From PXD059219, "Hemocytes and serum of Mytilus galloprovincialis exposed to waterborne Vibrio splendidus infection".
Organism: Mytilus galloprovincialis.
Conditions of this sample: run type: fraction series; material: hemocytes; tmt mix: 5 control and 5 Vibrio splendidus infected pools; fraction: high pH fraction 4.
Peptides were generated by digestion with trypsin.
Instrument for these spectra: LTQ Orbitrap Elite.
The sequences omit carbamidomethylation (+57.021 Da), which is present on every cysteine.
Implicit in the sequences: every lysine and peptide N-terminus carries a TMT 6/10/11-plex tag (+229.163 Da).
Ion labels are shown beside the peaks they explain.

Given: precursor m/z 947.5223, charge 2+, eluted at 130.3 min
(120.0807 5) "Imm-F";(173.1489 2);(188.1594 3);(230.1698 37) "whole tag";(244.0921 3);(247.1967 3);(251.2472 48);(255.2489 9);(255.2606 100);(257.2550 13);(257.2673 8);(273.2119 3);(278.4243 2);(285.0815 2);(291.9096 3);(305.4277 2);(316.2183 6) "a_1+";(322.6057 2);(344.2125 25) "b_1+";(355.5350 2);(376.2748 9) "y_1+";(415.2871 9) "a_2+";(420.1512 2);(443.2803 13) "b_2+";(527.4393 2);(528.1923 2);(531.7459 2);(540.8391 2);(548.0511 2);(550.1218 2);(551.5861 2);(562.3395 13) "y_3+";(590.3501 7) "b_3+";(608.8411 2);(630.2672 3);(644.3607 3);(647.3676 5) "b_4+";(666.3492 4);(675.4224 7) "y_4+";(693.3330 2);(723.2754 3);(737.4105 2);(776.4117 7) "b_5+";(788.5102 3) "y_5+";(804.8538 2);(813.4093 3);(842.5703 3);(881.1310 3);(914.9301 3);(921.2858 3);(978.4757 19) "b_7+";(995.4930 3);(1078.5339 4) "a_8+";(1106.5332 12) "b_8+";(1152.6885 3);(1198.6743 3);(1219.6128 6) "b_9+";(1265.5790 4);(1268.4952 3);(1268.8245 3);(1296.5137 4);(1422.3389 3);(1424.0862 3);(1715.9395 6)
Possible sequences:
1. NVFGESDQLIGEK, probability 0.99
Monoisotopic mass: 1893.0249 Da; Precursor error: +2.7 ppm; Neutral mass: 1893.030 Da